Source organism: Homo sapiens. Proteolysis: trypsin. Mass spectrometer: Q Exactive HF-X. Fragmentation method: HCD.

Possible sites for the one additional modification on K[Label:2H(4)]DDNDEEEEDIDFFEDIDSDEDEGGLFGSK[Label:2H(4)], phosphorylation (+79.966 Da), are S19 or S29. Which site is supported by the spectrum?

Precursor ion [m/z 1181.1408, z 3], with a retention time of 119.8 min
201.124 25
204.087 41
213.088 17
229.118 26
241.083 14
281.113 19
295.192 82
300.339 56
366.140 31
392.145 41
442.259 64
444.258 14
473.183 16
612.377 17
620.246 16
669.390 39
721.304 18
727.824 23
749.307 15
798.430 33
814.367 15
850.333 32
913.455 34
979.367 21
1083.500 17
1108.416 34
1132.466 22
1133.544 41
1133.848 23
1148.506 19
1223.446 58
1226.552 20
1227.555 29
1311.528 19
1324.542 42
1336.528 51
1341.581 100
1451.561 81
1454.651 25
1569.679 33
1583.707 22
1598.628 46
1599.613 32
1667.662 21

Answer: S19 (K[Label:2H(4)]DDNDEEEEDIDFFEDIDS[Phospho]DEDEGGLFGSK[Label:2H(4)]). Putting the modification on S19 matches y3 at 295.192, y4 at 442.259 and y7 at 669.390; putting it on S29 does not.

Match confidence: secure, 99%
Fragment matches:
295.19,y3
442.26,y4
612.38,y6
669.39,y7
798.43,y8
913.46,y9
1324.54,y12
1667.66,y15
721.30,b6
850.33,b7
979.37,b8
1108.42,b9
1223.45,b10
1336.53,b11
1451.56,b12
1598.63,b13
1226.55,y12-H3PO4
1341.58,y13-H3PO4
1454.65,y14-H3PO4
727.82,y14-H3PO4++
1569.68,y15-H3PO4
201.12,internal DI-CO
229.12,internal DI
392.15,internal FED
1227.56,y12-H3PO4 isotope